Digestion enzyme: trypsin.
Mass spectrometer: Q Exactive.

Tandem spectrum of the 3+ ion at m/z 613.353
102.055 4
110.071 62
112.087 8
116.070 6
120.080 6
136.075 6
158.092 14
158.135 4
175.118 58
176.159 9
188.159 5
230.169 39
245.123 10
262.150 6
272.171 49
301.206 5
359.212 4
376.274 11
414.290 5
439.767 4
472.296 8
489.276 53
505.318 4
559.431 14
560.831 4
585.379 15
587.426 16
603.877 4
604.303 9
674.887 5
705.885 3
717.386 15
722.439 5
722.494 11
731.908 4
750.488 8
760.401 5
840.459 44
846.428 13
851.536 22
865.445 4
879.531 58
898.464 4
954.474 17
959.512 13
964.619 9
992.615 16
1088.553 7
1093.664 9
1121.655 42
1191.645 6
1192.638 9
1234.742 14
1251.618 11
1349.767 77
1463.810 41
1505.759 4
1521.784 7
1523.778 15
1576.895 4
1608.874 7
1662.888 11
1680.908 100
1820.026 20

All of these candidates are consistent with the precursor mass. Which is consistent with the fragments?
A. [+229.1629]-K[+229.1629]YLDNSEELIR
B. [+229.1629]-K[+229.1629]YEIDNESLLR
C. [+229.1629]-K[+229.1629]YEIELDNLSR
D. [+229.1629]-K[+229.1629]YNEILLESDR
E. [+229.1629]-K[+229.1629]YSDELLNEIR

Option C.

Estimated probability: 99%
Ions assigned: b7 1349.767 | b3 879.531 | y1 175.118 | y4 489.276 | b5 1121.655 | b8 1463.810 | intact tag 230.169 | a3 851.536 | b4 992.615 | b1 587.426 | y6 717.386 | a1 559.431 | b6 1234.742 | y1-NH3 158.092 | y8 959.512 | y7 846.428 | a2 722.494 | y10 1251.618 | y2-NH3 245.123 | a5 1093.664 | a4 964.619 | y5 604.303 | immonium R-NH3 112.087 | b2 750.488 | y9 1088.553 | immonium Y 136.075 | y2 262.150 | immonium E 102.055 | b9 1576.895